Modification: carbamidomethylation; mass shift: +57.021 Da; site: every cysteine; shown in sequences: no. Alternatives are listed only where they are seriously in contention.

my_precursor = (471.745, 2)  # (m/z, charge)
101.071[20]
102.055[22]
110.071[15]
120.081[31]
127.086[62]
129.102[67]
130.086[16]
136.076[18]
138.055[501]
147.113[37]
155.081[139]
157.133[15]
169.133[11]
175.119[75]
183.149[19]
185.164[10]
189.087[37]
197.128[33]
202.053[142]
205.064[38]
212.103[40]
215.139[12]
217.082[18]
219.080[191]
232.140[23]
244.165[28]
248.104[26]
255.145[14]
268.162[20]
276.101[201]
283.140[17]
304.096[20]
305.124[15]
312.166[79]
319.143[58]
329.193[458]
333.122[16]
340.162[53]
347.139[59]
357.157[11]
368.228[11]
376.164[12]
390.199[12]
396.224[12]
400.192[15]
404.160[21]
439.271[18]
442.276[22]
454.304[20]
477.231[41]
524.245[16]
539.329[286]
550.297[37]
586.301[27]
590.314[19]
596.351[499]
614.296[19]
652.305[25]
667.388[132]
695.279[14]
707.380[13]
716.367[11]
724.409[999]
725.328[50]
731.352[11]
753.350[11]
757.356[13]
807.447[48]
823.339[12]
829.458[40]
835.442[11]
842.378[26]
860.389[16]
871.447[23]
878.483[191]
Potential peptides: {"AM[+15.9949]GAGPIPGR": "very strong, 99%"}
Molecular formula: C39H67N13O12S
Explained intensity: 67%
Order not shown by the fragments: none
Fragment assignments: 175.119 [y1] | 232.140 [y2] | 329.193 [y3] | 442.276 [y4] | 539.329 [y5] | 596.351 [y6] | 667.388 [y7] | 724.409 [y8] | 871.447 [y9] | 219.080 [b2] | 276.101 [b3] | 347.139 [b4] | 404.160 [b5] | 614.296 [b7] | 312.166 [y3-NH3] | 707.380 [y8-NH3] | 807.447 [y9-CH4SO] | 155.081 [b2-CH4SO] | 212.103 [b3-CH4SO] | 283.140 [b4-CH4SO] | 340.162 [b5-CH4SO] | 550.297 [b7-CH4SO] | 248.104 [a3] | 319.143 [a4] | 376.164 [a5] | 586.301 [a7] | 205.064 [internal M[+15.9949]G] | 333.122 [internal M[+15.9949]GAG]

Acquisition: The sample originates from Nicotiana benthamiana. Sample details: material: leaf nuclear fractions and isolated Cajal bodies; extract: fluorescence-activated sorted nuclei and particles, crosslink reversed; method: label-free, Orbitrap Exploris 480, top20 HCD; pooled peak list. Peptides were produced with trypsin as the protease. Charge deconvolution was applied to those fragments whose charge was readable.